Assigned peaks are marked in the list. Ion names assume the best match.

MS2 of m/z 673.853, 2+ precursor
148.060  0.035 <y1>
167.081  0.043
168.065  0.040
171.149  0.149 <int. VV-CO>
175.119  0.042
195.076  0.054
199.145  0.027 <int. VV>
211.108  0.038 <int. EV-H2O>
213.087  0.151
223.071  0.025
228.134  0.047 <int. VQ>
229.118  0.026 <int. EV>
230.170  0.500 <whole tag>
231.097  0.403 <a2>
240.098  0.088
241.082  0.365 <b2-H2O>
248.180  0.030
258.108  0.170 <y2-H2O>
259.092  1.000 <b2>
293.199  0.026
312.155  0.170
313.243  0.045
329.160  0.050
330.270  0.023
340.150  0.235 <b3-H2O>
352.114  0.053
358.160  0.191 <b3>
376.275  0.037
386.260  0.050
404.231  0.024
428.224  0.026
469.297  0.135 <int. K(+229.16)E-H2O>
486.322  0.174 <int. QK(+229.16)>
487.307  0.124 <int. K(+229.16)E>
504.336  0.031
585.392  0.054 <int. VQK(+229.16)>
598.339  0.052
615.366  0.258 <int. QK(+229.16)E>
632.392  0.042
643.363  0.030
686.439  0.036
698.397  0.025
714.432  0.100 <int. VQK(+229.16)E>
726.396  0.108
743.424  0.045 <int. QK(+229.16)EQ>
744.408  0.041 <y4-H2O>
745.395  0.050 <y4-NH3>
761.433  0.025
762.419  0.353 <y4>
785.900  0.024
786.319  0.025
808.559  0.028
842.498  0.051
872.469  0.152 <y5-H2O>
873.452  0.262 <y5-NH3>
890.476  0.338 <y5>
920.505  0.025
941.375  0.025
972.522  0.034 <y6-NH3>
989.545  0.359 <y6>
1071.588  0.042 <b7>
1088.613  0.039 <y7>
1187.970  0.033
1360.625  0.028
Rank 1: EEVVQK(+229.16)EQE (80%); EEVVQEK(+229.16)QE (15%)

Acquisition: The sample derives from Homo sapiens. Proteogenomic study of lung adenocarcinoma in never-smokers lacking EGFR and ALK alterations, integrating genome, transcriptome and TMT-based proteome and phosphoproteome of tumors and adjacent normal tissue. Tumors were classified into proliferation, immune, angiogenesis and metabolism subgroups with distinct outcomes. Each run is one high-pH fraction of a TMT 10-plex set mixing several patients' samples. Proteins were proteolysed with trypsin. Instrument: Q Exactive (fragmentation by HCD).